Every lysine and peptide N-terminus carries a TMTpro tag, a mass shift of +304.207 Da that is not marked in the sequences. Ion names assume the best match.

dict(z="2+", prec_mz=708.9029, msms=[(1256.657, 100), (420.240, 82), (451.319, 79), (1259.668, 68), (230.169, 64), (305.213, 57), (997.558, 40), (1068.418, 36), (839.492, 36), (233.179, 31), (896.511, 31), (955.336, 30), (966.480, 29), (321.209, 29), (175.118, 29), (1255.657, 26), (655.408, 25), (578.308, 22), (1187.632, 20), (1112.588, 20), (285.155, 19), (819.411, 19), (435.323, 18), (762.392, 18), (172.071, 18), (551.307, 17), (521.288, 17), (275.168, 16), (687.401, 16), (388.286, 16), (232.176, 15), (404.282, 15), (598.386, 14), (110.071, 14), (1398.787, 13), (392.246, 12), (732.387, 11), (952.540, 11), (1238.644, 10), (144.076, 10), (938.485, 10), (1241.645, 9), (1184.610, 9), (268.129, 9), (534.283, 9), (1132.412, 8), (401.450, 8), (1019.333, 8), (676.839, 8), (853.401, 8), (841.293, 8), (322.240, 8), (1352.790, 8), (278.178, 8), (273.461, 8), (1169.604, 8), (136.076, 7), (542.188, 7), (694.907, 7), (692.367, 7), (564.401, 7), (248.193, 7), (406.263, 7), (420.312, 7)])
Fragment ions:
- 451.319: y1
- 598.386: y2
- 655.408: y3
- 839.492: y5
- 896.511: y6
- 997.558: y7
- 420.240: b1
- 521.288: b2
- 578.308: b3
- 762.392: b5
- 819.411: b6
- 966.480: b7
- 392.246: a1
- 938.485: a7
- 305.213: tag ion
Hits:
1. DTGPSGFK (very strong)
PTMs: only the fixed ones; Formula: C51[13C]14H103N11[15N]4O19; Bonds covered: 6 of 7; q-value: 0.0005; Source protein: Solute carrier family 12 member 7 (Slc12a7, Q9WVL3); Species: Mus musculus

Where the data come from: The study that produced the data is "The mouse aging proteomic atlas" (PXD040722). The sample was prepared from Mus musculus. Sample details: strain: C57BL/6J; genotype: wild type; mixed in run: ages 6, 15, 24 and 30 months. Proteolysis: trypsin. Instrument for these spectra: Orbitrap Fusion Lumos.